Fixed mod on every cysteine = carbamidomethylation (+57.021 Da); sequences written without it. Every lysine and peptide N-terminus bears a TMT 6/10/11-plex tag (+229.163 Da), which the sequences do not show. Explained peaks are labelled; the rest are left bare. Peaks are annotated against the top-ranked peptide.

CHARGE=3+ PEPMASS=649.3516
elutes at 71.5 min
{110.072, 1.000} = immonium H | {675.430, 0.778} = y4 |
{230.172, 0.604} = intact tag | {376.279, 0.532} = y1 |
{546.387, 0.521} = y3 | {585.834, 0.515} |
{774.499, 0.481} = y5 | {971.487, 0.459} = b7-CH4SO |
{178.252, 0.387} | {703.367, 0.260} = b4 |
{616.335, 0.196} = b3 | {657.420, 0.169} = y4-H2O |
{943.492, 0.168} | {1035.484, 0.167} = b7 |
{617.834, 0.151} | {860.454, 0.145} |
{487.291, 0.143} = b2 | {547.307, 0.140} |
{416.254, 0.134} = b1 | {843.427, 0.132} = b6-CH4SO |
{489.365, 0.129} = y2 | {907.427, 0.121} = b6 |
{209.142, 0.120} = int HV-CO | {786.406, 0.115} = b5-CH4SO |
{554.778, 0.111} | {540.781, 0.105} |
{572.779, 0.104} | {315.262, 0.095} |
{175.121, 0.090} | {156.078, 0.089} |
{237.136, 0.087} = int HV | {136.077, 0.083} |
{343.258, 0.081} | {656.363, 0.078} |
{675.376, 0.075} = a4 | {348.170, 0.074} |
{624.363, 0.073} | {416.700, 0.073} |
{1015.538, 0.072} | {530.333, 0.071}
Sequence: WAESM[+15.9949]GQHVEGIK (99%)
Mods: oxidation on M5
Elemental formula: C80[13C]8H138N20[15N]2O25S
Calculated monoisotopic mass: 1945.0133 Da
Precursor mass error: +10.1 ppm
Matched intensity: 70%
Cleavages seen: 11 of 12
Source protein: Transport-associated protein (Dhaf_2956, B8FYQ6)
Protein positions: 269-281
Organism: Desulfitobacterium hafniense
Residues whose order the peaks leave open: M5-G6

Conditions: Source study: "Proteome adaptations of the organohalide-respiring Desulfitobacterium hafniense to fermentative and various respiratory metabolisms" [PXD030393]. Sample from Desulfitobacterium hafniense DCB-2. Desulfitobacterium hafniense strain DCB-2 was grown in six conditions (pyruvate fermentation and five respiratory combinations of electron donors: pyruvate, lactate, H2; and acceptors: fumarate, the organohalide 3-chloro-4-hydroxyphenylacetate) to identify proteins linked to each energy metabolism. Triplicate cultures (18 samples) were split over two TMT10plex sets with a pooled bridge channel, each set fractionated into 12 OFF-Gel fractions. Recorded for this sample: strain: DCB-2; material: cells; extract: OFF-Gel peptide fraction; fraction: 05. The peptides come from proteins digested with trypsin. Fragmentation: HCD; instrument: Orbitrap Fusion Lumos.